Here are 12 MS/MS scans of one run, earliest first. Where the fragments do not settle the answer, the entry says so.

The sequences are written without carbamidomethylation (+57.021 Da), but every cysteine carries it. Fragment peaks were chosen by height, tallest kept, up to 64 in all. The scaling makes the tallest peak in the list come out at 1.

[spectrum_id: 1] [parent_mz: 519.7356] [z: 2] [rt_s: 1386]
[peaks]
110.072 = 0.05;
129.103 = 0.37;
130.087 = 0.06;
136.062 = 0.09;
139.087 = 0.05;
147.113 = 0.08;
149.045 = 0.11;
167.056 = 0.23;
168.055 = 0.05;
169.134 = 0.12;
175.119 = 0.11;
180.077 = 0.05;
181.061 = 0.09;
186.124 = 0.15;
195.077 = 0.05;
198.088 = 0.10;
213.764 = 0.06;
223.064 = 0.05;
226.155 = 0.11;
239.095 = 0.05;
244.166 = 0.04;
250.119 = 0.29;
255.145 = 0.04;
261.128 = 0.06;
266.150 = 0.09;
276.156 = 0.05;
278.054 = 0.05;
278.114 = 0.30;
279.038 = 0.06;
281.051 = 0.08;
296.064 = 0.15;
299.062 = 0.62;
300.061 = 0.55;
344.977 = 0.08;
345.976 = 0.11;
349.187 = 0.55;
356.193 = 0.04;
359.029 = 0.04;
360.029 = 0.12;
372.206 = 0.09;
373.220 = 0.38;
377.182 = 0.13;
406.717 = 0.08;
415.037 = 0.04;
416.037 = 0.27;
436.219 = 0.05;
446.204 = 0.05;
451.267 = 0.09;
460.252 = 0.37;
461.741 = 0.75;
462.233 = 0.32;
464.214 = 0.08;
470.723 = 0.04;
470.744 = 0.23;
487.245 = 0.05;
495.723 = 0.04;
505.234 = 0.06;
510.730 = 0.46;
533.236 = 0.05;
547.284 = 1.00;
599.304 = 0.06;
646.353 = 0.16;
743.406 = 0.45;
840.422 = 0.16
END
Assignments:
- y1 +R, 175.119
- y3 +PT, 373.220
- y4 +S, 460.252
- y5 +S, 547.284
- y6 +V, 646.353
- y7 +P, 743.406
- y7(2+), 372.206
- b2 +QS(+79.97), 296.064
- y3-17, 356.193
- y8-98(2+), 406.717
- b2-98, 198.088
- b2-18, 278.054
- b2-17, 279.038
- parent-98(2+), 470.744
- parent-18(2+), 510.730
What it could be:
1) QS(+79.97)PVSSPTR - very high, 99%
Calculated monoisotopic mass: 1037.4543 Da
Neutral mass: 1037.457 Da

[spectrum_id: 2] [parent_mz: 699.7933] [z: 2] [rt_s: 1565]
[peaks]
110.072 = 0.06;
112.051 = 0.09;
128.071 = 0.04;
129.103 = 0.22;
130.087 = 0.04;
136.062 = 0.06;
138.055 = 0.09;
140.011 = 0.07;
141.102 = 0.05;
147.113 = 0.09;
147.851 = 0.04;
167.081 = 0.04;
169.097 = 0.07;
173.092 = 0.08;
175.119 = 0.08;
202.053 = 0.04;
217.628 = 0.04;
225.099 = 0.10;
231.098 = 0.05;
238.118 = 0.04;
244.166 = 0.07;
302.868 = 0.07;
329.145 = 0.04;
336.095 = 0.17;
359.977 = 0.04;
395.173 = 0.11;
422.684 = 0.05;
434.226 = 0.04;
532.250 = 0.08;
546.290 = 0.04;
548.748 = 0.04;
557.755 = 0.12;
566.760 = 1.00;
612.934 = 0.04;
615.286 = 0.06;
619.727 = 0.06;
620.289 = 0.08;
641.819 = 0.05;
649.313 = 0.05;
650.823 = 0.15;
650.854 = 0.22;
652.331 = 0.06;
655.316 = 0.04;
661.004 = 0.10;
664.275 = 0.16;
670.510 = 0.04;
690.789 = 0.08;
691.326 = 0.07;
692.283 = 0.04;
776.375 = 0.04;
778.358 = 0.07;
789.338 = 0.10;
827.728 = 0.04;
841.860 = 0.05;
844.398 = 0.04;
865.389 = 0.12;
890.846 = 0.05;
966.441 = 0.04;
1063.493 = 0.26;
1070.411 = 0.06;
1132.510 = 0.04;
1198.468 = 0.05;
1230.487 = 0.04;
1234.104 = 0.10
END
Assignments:
- y1 +K, 147.113
- y4 +EGT, 434.226
- y6 +GE, 620.289
- y7 +A, 691.326
- y8 +S, 778.358
- y9 +S, 865.389
- y10 +T, 966.441
- y11 +P, 1063.493
- y11(2+), 532.250
- y12 +S(+79.97), 1230.487
- y13(2+) +P, 664.275
- b2 +AP, 169.097
- b3 +S(+79.97), 336.095
- y1-18, 129.103
- y1-17, 130.087
- y12-98, 1132.510
- y12-98(2+), 566.760
- y13-98(2+), 615.286
- b3-98, 238.118
- a2, 141.102
- parent-18(2+), 690.789
What it could be:
1) APS(+79.97)PTSSAGEEGTK - very high, 99%
Calculated monoisotopic mass: 1397.5712 Da
Neutral mass: 1397.572 Da

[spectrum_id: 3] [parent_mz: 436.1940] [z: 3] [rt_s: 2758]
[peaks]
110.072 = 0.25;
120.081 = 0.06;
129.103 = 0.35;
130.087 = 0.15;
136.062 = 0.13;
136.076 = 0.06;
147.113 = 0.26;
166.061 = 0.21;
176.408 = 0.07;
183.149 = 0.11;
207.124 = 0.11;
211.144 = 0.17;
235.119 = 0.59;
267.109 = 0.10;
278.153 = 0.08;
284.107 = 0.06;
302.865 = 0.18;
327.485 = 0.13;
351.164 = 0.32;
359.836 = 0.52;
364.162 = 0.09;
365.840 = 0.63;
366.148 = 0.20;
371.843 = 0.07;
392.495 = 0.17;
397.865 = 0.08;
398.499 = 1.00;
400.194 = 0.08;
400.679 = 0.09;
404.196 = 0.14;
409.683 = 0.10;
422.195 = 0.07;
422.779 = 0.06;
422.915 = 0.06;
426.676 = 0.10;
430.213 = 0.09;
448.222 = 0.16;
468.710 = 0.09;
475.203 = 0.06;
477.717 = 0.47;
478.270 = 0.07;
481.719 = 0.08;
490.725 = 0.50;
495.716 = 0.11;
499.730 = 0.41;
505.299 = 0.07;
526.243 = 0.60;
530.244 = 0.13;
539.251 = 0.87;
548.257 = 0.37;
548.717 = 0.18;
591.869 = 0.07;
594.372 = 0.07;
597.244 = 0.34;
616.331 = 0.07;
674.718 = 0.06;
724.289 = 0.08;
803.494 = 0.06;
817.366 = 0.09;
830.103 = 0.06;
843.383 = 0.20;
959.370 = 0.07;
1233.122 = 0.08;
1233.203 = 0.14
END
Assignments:
- y1 +K, 147.113
- y2 +M, 278.153
- y7, 959.370
- y8(2+) +H, 548.717
- y8(3+), 366.148
- y9(2+) +P, 597.244
- y9(3+), 398.499
- b2 +IP, 211.144
- y1-18, 129.103
- y1-17, 130.087
- y4-98, 448.222
- y8-98(2+), 499.730
- y9-98(2+), 548.257
- a2, 183.149
- int(PHE), 364.162
- immonium H, 110.072
- immonium F, 120.081
What it could be:
1) IPHEFHTS(+79.97)MK - low, 50%
2) IPHEFHT(+79.97)SMK - low, 45%
Neutral mass: 1305.560 Da

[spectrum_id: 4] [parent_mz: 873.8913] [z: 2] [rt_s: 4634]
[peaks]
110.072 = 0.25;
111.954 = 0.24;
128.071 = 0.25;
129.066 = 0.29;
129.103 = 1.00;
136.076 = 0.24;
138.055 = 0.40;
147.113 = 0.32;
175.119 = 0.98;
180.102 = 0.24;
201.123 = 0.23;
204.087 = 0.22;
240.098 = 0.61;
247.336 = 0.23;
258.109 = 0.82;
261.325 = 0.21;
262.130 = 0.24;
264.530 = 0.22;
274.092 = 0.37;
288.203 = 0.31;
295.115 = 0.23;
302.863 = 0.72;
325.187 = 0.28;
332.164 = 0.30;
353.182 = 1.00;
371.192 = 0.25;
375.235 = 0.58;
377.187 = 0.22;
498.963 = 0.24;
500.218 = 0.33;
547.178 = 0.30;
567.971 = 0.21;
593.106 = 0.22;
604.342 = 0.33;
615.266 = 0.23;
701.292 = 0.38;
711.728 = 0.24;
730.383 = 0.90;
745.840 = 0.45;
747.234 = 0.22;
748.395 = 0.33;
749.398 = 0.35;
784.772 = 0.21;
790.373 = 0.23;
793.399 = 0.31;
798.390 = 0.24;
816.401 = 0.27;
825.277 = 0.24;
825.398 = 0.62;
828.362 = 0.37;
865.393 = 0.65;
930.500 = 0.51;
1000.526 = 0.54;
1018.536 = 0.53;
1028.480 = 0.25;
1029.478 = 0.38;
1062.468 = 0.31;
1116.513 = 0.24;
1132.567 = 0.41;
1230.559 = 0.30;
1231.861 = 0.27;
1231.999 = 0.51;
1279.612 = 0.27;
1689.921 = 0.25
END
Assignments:
- y1 +R, 175.119
- y2 +L, 288.203
- y3 +S, 375.235
- y6 +GTA, 604.342
- y8 +GS(+79.97), 828.362
- y10 +SL, 1028.480
- b2 +EQ, 258.109
- b3 +L, 371.192
- y8-98, 730.383
- y10-98, 930.500
- b2-18, 240.098
- b3-18, 353.182
- b4-18, 500.218
- b6-18, 701.292
What it could be:
1) EQLM(+15.99)NSSLGS(+79.97)GTASLR - high, 95%
Calculated monoisotopic mass: 1745.7655 Da
Neutral mass: 1745.768 Da

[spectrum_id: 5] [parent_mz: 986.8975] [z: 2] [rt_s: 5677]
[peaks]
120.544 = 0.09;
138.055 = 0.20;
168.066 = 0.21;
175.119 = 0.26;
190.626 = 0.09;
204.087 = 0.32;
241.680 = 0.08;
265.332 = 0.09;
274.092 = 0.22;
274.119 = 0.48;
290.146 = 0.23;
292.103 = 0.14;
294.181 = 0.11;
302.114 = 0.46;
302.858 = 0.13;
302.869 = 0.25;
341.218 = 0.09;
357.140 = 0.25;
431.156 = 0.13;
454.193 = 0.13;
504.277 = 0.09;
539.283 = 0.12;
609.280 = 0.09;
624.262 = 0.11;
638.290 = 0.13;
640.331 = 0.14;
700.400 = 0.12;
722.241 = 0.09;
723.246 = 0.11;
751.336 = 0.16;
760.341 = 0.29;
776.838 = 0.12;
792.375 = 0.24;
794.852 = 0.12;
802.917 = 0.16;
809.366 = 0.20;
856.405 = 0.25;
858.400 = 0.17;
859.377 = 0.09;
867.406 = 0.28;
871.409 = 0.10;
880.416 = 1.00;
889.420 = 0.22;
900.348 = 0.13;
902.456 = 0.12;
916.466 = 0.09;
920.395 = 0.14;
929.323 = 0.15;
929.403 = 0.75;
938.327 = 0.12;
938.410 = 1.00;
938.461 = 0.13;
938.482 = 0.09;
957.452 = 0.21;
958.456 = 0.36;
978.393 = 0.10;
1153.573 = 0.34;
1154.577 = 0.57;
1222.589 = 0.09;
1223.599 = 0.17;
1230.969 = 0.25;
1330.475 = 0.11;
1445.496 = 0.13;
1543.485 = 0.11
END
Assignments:
- y2 +FK, 294.181
- y5 +GST, 539.283
- y6 +T, 640.331
- y8 +SE, 856.405
- y9 +T, 957.452
- y11 +PV, 1153.573
- y12-98, 1222.589
- b4-98, 357.140
- b5-98, 454.193
- b7-98, 722.241
What it could be:
1) SAES(+79.97)PTS(+79.97)PVTSETGSTFK - moderate, 70%
2) S(+79.97)AESPTS(+79.97)PVTSETGSTFK - very low, 15%
Neutral mass: 1971.780 Da

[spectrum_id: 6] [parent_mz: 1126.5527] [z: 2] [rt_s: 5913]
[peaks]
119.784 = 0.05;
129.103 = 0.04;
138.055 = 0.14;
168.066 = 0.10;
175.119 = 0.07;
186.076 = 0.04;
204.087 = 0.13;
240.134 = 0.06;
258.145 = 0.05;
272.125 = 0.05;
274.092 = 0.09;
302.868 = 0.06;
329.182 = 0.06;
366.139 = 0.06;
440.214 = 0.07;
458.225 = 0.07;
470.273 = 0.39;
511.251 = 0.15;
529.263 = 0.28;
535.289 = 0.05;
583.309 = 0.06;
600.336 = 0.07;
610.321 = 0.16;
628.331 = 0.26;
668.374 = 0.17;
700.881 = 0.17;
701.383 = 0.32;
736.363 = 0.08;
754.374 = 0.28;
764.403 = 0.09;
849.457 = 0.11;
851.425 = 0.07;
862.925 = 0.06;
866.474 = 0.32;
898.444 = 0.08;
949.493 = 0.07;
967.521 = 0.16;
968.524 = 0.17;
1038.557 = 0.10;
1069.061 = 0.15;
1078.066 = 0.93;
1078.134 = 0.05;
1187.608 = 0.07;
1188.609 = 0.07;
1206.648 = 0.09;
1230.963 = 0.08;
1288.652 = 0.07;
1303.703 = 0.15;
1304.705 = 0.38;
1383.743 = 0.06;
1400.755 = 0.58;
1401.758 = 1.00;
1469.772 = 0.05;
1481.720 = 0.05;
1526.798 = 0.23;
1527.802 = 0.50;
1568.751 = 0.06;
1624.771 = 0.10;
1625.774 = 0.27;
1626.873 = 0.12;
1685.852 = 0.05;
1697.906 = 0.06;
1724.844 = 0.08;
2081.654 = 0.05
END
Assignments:
- y1 +R, 175.119
- y4 +PPT, 470.273
- y6 +PT, 668.374
- y8 +PT, 866.474
- y9 +T, 967.521
- y10 +A, 1038.557
- y12 +PA, 1206.648
- y13 +P, 1303.703
- y14 +P, 1400.755
- y14(2+), 700.881
- y16 +GS(+79.97), 1624.771
- b3 +GSL, 258.145
- b4 +A, 329.182
- b5 +E, 458.225
- b6 +A, 529.263
- b7 +V, 628.331
- y15-98, 1469.772
- y16-98, 1526.798
- b3-18, 240.134
- b5-18, 440.214
- b6-18, 511.251
- b7-18, 610.321
- b9-98, 754.374
- b10-98, 851.425
- b14-98, 1187.608
- b15-98, 1288.652
- a7, 600.336
- int(AEA), 272.125
- int(PPPAAT), 535.289
- y9 M+1, 968.524
- b14-98 M+1, 1188.609
What it could be:
1) GSLAEAVGS(+79.97)PPPAATPTPTPPTR - very high, 99%
Calculated monoisotopic mass: 2251.0886 Da
Neutral mass: 2251.091 Da

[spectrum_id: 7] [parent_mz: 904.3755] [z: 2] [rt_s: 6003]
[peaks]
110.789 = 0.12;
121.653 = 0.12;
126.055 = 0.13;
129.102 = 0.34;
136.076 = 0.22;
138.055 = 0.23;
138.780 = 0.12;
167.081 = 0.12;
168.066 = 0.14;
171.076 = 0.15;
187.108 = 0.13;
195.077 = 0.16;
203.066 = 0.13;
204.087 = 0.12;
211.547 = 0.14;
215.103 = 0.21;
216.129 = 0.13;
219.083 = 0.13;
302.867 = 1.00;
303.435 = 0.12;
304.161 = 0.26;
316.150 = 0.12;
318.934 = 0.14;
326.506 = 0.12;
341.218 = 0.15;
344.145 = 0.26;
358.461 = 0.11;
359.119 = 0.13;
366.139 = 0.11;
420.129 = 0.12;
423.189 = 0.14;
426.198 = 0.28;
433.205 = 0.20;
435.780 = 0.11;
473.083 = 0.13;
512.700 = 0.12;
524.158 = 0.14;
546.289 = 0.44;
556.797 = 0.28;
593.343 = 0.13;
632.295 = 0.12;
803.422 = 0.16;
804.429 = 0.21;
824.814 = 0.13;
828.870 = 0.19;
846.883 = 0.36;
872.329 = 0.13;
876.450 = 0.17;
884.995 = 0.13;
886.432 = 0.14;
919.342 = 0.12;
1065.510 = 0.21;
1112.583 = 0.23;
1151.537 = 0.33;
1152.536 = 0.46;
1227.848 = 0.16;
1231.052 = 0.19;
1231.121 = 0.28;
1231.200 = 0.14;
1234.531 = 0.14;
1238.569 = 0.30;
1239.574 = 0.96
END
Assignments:
- y2 +ER, 304.161
- y3 +E, 433.205
- y4 +L, 546.289
- y7 +SGI, 803.422
- y10 +SCT, 1151.537
- y11 +S, 1238.569
- b2 +DS, 203.066
- b4-98, 359.119
- y10 M+1, 1152.536
What it could be:
1) DSSS(+79.97)LSSCTSGILEER - moderate, 65%
2) DSS(+79.97)SLSSCTSGILEER - very low, 30%
Neutral mass: 1806.736 Da

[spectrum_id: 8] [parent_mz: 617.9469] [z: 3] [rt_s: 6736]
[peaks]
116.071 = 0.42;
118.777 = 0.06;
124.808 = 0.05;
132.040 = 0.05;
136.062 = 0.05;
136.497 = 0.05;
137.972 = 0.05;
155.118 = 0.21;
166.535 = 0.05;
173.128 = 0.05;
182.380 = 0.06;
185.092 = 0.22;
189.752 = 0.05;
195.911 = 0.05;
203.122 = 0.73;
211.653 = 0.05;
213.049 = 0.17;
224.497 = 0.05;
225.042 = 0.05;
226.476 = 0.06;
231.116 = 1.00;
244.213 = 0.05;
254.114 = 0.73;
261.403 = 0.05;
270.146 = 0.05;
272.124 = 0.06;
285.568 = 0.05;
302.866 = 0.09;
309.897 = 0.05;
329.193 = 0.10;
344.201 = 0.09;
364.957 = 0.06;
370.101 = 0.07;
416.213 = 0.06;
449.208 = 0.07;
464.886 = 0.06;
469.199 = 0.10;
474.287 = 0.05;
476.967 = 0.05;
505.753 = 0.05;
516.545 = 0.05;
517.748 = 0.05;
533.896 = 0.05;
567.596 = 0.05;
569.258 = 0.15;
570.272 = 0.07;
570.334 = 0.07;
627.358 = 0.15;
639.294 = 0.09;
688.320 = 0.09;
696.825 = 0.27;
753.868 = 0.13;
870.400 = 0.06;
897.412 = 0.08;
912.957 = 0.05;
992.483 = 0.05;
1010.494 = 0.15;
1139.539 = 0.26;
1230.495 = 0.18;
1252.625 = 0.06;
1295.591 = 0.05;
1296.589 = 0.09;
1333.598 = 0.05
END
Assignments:
- y1 +P, 116.071
- y3 +SS(+79.97), 370.101
- b2 +VM, 231.116
- b3 +I, 344.201
- y2-98, 185.092
- y3-98, 272.124
- a2, 203.122
- int(PTA), 270.146
What it could be:
1) VMIPTAPHTEYIESS(+79.97)P - moderate, 70%
2) VMIPTAPHTEYIES(+79.97)SP - very low, 10%
3) VMIPTAPHT(+79.97)EYIESSP - very low, 5%
Neutral mass: 1850.819 Da

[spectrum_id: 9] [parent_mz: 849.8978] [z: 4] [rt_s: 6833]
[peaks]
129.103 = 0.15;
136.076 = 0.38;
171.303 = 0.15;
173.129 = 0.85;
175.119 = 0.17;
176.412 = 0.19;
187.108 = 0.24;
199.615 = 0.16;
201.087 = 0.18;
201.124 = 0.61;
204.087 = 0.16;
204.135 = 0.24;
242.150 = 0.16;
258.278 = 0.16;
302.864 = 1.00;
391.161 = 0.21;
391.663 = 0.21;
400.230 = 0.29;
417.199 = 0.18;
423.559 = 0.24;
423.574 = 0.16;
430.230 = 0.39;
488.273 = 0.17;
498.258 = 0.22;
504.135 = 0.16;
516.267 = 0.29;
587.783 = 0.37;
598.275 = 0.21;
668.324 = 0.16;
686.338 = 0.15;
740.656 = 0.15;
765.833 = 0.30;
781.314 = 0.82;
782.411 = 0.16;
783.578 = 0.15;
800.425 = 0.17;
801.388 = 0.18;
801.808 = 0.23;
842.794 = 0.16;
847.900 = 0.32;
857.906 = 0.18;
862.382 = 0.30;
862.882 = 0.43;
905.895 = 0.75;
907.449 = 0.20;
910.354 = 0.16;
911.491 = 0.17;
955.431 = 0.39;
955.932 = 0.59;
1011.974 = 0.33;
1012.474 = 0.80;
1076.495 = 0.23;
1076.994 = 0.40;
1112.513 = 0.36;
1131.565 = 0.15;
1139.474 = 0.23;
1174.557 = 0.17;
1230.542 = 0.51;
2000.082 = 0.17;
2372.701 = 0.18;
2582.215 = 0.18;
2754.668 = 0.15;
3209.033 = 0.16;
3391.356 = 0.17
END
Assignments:
- y2 +GK, 204.135
- y4 +PE, 430.230
- y7 +PSS(+79.97), 781.314
- y7(2+), 391.161
- y8 +E, 910.354
- y16(2+), 862.382
- y17(2+) +S, 905.895
- y18(2+) +V, 955.431
- y19(2+) +L, 1011.974
- y20(2+) +E, 1076.495
- b2 +TV, 201.124
- b4 +TD, 417.199
- b5 +V, 516.267
- b12, 1174.557
- y1-18, 129.103
- y2-17, 187.108
- b5-18, 498.258
- b7-18, 686.338
- a2, 173.129
- a5, 488.273
- int(VSGR), 400.230
- y16(2+) M+1, 862.882
- y18(2+) M+1, 955.932
- y20(2+) M+1, 1076.994
What it could be:
1) TVTDVSTIDGNAAELVSGRPVSDTTEPSS(+79.97)PEGK - moderate, 75%
2) TVTDVSTIDGNAAELVSGRPVSDTTEPS(+79.97)SPEGK - very low, 15%
Neutral mass: 3395.562 Da

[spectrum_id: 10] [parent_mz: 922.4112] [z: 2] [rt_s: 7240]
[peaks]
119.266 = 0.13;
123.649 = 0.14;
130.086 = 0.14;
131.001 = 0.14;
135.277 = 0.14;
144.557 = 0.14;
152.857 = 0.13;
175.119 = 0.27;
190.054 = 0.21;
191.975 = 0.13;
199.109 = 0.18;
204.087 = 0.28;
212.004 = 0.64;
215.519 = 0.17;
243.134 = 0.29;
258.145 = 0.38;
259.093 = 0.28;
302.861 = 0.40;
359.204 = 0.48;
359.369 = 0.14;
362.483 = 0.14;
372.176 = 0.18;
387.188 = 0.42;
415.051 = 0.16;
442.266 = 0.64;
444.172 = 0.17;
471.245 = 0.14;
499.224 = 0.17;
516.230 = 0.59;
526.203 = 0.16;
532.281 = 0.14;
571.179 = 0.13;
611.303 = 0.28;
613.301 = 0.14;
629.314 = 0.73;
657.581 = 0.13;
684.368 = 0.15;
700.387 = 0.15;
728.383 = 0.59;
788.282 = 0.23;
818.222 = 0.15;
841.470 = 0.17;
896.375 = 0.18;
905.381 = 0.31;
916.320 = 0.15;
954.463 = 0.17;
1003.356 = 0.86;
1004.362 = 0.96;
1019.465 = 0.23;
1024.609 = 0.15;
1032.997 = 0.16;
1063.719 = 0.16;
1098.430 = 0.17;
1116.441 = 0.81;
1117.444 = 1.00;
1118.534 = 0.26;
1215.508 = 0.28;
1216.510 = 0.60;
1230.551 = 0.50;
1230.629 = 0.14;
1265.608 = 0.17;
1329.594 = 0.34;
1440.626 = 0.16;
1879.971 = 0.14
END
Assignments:
- y1 +R, 175.119
- y3 +PS, 359.204
- y4 +S(+79.97), 526.203
- y7 +EM(+15.99)N, 916.320
- y8 +S, 1003.356
- y9 +L, 1116.441
- y10 +V, 1215.508
- b3 +SGL, 258.145
- b4 +E, 387.188
- b5 +E, 516.230
- b6 +L, 629.314
- b7 +V, 728.383
- b8 +L, 841.470
- y8-98, 905.381
- y9-18, 1098.430
- b6-18, 611.303
- a7, 700.387
- int(LEE), 372.176
- int(EELV), 471.245
- y8 M+1, 1004.362
- y9 M+1, 1117.444
What it could be:
1) SGLEELVLSEM(+15.99)NS(+79.97)PSR - very high, 98%
Calculated monoisotopic mass: 1842.8071 Da
Neutral mass: 1842.808 Da

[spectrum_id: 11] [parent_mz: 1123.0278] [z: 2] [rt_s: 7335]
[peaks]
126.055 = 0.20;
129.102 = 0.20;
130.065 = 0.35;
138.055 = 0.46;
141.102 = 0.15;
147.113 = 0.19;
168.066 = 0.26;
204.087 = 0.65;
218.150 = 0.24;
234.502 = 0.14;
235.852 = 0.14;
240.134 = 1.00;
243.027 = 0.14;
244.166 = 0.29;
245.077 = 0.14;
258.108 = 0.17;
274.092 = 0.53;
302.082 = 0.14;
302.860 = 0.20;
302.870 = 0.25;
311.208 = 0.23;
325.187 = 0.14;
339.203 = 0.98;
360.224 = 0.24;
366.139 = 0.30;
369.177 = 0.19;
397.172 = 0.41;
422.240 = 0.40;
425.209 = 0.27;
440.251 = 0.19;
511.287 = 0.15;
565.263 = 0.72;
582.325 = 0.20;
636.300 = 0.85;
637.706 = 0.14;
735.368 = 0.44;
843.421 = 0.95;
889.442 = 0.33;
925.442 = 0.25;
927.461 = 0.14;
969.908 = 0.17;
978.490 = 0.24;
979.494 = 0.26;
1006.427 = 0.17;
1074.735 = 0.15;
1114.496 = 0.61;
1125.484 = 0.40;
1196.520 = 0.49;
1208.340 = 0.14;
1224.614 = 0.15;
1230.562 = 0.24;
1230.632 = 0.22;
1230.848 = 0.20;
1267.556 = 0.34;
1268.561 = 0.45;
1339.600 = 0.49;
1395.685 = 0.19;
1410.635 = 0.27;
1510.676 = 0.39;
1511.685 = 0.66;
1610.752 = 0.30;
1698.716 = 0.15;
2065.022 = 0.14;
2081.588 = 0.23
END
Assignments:
- y1 +K, 147.113
- y2 +A, 218.150
- y4 +AA, 360.224
- y9, 843.421
- y11 +TT(+79.97), 1125.484
- y12 +A, 1196.520
- y13 +A, 1267.556
- y16 +TAA, 1510.676
- b4, 397.172
- b6 +PA, 565.263
- b7 +A, 636.300
- b8 +V, 735.368
- b11 +TAA, 978.490
- y1-18, 129.102
- y10-18, 1006.427
- b10-18, 889.442
- a4, 369.177
- int(PAA), 240.134
- int(DAA), 258.108
- int(VPAA), 339.203
- int(PAAVT), 440.251
- int(PAAVTA), 511.287
- b11 M+1, 979.494
- y13 M+1, 1268.561
- y16 M+1, 1511.685
What it could be:
1) (-17.03)-QADVPAAVTAAAATT(+79.97)PAAEDAAAK - high, 85%
Calculated monoisotopic mass: 2244.0311 Da
Neutral mass: 2244.041 Da

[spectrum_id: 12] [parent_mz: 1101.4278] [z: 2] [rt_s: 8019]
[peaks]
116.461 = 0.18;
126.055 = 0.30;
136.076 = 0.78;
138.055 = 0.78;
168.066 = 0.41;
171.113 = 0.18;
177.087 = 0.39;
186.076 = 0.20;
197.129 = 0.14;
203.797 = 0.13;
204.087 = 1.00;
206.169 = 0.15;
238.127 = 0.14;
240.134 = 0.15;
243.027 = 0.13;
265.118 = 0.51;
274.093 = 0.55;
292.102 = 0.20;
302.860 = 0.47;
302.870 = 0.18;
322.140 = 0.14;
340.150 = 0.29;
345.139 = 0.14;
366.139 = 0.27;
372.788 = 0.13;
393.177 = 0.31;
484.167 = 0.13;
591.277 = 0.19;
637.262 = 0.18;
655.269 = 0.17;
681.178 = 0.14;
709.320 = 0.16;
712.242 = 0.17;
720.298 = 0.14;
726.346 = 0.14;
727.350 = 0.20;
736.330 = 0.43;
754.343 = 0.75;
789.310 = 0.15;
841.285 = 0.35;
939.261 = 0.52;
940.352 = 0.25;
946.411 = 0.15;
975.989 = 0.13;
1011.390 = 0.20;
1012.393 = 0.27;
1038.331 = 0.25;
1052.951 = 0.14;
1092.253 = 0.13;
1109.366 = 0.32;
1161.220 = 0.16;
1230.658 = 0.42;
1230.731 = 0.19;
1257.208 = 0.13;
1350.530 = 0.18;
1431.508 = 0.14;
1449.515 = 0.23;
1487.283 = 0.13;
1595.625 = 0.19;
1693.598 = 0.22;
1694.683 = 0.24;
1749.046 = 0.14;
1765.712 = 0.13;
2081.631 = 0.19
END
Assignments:
- y2 +TG, 177.087
- y3 +Y, 340.150
- y9, 1012.393
- b6, 655.269
- b7 +V, 754.343
- y3-18, 322.140
- y4-18, 393.177
- y13-98, 1350.530
- b6-18, 637.262
- b7-18, 736.330
- a7, 726.346
- int(GTDA), 345.139
- int(PDGS(+79.97)DE), 681.178
- immonium Y, 136.076
What it could be:
1) YFGTDAVPDGS(+79.97)DEEEVAYTG - high, 90%
Calculated monoisotopic mass: 2200.8362 Da
Neutral mass: 2200.841 Da

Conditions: Species of origin: Homo sapiens. Experimental condition: material: brain tissue, entorhinal cortex; clinical group: Alzheimer's disease (Braak stage III-IV); extract: Fe(III)-IMAC phosphopeptide enrichment. The enzyme used for digestion was trypsin. Run on Q Exactive HF, fragmented with HCD.